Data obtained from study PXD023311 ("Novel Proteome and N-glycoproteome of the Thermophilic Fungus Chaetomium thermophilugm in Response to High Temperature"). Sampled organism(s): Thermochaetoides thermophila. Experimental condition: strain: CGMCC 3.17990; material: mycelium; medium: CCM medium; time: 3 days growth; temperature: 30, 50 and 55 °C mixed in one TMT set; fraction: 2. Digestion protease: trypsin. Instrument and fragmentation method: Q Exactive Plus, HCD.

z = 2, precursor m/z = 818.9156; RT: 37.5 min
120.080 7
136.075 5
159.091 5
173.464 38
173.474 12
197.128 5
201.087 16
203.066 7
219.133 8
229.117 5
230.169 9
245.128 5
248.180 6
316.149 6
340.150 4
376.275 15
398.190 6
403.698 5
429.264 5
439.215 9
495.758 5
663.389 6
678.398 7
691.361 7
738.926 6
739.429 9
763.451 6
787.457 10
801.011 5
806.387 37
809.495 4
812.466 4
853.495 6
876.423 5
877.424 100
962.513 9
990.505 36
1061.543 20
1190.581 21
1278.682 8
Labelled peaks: y2 at 219.133, b2 at 429.264, b4 at 691.361, b5 at 806.387, b6 at 877.424, b7 at 990.505, b8 at 1061.543, b9 at 1190.581, y3-H2O at 316.149, a7 at 962.513, internal AE at 201.087, internal DS at 203.066, internal LD at 229.117, imm(F) at 120.080, tag ion at 230.169
Proposed sequence: (+229.16)-QAFDDAIAELDSL
Reliability: confident
Modifications: a TMT 6/10/11-plex tag on the N-terminus | Chemical formula: C69[13C]4H114N15[15N]O26 | Explained intensity: 60% | Cleavages seen: 8 of 12 | Protein's organism: Chaetomium thermophilum | Termini: one end was not made by the enzyme | Stretches of unproven order: Q1-A2, F3-D4, L10-D11, S12-L13